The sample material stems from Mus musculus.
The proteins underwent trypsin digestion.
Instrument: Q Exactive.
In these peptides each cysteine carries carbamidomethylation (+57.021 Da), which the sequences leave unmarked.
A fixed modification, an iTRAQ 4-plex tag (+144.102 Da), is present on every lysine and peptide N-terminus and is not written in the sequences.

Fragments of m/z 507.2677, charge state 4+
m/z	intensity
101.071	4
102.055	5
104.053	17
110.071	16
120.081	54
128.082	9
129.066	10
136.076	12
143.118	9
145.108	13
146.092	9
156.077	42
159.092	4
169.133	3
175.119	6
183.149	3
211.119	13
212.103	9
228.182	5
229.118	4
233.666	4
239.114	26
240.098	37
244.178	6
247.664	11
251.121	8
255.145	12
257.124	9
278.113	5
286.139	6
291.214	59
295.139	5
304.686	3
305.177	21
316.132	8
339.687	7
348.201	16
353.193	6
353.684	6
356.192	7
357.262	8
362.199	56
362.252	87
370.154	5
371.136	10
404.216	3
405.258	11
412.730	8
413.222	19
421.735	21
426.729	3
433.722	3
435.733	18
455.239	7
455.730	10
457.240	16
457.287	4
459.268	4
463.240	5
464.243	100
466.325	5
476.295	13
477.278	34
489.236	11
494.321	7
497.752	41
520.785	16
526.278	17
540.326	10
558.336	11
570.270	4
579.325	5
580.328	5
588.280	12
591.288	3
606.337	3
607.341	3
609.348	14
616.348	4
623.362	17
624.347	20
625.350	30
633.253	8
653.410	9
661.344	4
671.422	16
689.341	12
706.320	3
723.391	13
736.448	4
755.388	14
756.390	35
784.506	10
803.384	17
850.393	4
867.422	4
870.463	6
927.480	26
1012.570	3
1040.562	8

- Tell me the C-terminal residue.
  Histidine, H.

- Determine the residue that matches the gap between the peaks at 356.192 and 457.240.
  The difference is 101.048, which corresponds to threonine (T), residue mass 101.048.

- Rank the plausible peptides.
  VIHDNFGIVEGLMTTVH, 0.99

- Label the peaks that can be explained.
  102.055 Imm-E
104.053 Imm-M
110.071 Imm-H
120.081 Imm-F
145.108 cleaved tag
156.077 y1
244.178 b1
247.664 b3 2+
255.145 y2
286.139 int(VEG)
305.177 b4 2+
353.193 b5-H2O 2+
353.684 b5-NH3 2+
356.192 y3
357.262 b2
362.199 b5 2+
426.729 b6-H2O 2+
435.733 b6 2+
455.239 b7-H2O 2+
455.730 b7-NH3 2+
457.240 y4
464.243 b7 2+
466.325 a3
494.321 b3
520.785 b8 2+
570.270 y5-H2O
588.280 y5
609.348 b4
723.391 b5
870.463 b6
927.480 b7
1012.570 a8
1040.562 b8

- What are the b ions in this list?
  b1, b2, b3, b4, b5, b6, b7 and b8.